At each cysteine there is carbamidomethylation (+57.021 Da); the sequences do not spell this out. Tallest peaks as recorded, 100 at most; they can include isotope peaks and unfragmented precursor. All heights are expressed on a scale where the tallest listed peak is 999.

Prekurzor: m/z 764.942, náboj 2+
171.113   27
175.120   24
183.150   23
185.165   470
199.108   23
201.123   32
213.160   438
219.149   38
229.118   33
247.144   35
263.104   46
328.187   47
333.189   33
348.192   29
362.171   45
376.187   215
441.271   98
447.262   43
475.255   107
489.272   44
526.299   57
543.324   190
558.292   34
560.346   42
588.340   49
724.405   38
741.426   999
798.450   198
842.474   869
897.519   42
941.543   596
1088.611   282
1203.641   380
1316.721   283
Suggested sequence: LVLDFVTPTPLGTR
Certainty: high, 99%
Lower-ranked matches: -
PTMs: none
Formula: C71H117N17O20
Calculated monoisotopic mass: 1527.8661 Da
Explained intensity: 94%
Bond coverage: 9 of 13
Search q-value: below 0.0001
Protein match: Thioredoxin reductase 1, cytoplasmic (Txnrd1, Q9JMH6)
Protein positions: 153-166
Organism: Mus musculus
Neutral mass: 1527.869 Da
Order not fixed by the main ion series: L1-V2, P8-T9, P10-L11, G12-T13
Marked peaks: y1 +R at 175.120, y3 +GT at 333.189, y5 +PL at 543.324, y7 +PT at 741.426, y8 +T at 842.474, y9 +V at 941.543, y10 +F at 1088.611, y11 +D at 1203.641, y12 +L at 1316.721, b2 +LV at 213.160, b4 +LD at 441.271, b5 +F at 588.340, y5-NH3 at 526.299, y7-NH3 at 724.405, a2 at 185.165, a5 at 560.346, internal LG at 171.113, internal TP at 199.108, internal VT at 201.123, internal FV-CO at 219.149, internal LD at 229.118, internal FV at 247.144, internal DF at 263.104, internal VLD at 328.187, internal FVT at 348.192, internal DFV at 362.171, internal LDF at 376.187, internal VLDF at 475.255

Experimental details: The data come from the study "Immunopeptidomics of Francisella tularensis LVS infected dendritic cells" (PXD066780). Measurement was carried out with no protease digestion. Source instrument: Q Exactive.